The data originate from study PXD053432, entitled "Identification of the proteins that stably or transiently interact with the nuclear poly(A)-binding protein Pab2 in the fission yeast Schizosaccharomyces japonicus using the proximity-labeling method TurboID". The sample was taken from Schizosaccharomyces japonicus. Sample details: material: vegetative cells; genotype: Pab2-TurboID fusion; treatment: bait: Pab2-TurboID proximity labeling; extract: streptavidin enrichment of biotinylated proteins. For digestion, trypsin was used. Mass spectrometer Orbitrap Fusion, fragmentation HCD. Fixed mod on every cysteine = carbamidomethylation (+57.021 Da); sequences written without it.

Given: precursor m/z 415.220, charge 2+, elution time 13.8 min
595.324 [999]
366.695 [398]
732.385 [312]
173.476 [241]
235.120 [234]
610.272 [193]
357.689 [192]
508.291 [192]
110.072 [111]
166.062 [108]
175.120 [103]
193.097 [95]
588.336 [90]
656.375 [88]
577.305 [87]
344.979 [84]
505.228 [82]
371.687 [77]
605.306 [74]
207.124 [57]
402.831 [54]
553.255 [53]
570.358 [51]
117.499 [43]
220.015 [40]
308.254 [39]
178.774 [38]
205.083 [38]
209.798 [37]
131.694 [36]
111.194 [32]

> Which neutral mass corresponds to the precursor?
828.425 Da. Working: subtract the proton mass 1.00728 from the m/z, then multiply by 2.

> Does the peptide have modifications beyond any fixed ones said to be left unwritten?
Nope.

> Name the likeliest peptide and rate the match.
PHSYGIR (95%)

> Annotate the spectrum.
immonium H 110.072
y1 175.120
a2 207.124
b2 235.120
y6-H2O++ 357.689
y6++ 366.695
y4 508.291
y5 595.324
y6 732.385

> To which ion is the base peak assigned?
The ion at m/z 595.324 is y5, corresponding to the last 5 residues (SYGIR), charge 1+.